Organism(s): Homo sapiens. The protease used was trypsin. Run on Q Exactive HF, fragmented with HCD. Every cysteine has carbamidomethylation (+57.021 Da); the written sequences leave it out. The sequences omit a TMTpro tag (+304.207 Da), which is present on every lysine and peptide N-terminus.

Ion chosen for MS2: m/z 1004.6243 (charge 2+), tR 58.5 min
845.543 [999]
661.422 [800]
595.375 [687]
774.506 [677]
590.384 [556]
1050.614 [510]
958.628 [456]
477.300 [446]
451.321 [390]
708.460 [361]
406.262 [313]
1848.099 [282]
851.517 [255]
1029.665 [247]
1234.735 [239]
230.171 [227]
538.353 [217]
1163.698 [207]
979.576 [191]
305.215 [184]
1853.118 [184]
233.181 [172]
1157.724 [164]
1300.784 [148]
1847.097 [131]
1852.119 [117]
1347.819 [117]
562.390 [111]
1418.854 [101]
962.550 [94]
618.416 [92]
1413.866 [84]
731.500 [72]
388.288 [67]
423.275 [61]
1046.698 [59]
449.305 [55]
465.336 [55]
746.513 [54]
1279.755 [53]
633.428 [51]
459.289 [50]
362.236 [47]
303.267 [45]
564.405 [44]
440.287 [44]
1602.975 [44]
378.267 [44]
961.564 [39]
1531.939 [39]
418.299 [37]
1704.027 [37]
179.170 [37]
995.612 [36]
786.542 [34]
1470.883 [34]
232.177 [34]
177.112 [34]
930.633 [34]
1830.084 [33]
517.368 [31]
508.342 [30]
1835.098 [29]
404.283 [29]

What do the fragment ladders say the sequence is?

The 2+ precursor ion, m/z 1004.6243, has neutral mass 2007.234 Da.

y ions read from the C-terminal end; the starting point is water plus a proton (19.018):
y1 451.321: +432.303 = K(+304.21)
y2 538.353: +87.032 = S
y3 595.375: +57.022 = G
y4 708.460: +113.085 = L/I
y5 851.517: +143.057 = E(+14.02)
y6 979.576: +128.059 = Q
y7 1050.614: +71.038 = A
y8 1163.698: +113.084 = L/I
y9 1234.735: +71.037 = A
y10 1347.819: +113.084 = L/I
y11 1418.854: +71.035 = A
y12 1531.939: +113.085 = L/I
y13 1602.975: +71.036 = A
Last y -> MH+ (whole peptide): 405.27 = T with the terminal +304.21

Beginning at a proton (1.007), read the b ions from the N-terminus:
b1 406.262: +405.255 = T with the terminal +304.21
b2 477.300: +71.038 = A
b3 590.384: +113.084 = L/I
b4 661.422: +71.038 = A
b5 774.506: +113.084 = L/I
b6 845.543: +71.037 = A
b7 958.628: +113.085 = L/I
b8 1029.665: +71.037 = A
b9 1157.724: +128.059 = Q
b10 1300.784: +143.060 = E(+14.02)
b11 1413.866: +113.082 = L/I
b12 1470.883: +57.017 = G
Last b ion to whole peptide (MH+, less water): 519.35 = possibly K(+304.21) + S (order not shown)

The match is the peptide TALALAIAQE[Methyl]LGSK. Its calculated mass is 2007.223 Da. Telling L from I takes more than these masses.

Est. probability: 90%
Ions assigned: 451.321 (y1), 538.353 (y2), 595.375 (y3), 708.460 (y4), 851.517 (y5), 979.576 (y6), 1050.614 (y7), 1163.698 (y8), 1234.735 (y9), 1347.819 (y10), 1418.854 (y11), 1531.939 (y12), 1602.975 (y13), 406.262 (b1), 477.300 (b2), 590.384 (b3), 661.422 (b4), 774.506 (b5), 845.543 (b6), 958.628 (b7), 1029.665 (b8), 1157.724 (b9), 1300.784 (b10), 1413.866 (b11), 1470.883 (b12), 961.564 (y6-H2O), 962.550 (y6-NH3), 459.289 (b2-H2O), 378.267 (a1), 449.305 (a2), 562.390 (a3), 633.428 (a4), 746.513 (a5), 930.633 (a7), 995.612 (p-H2O²⁺), 305.215 (cleaved tag)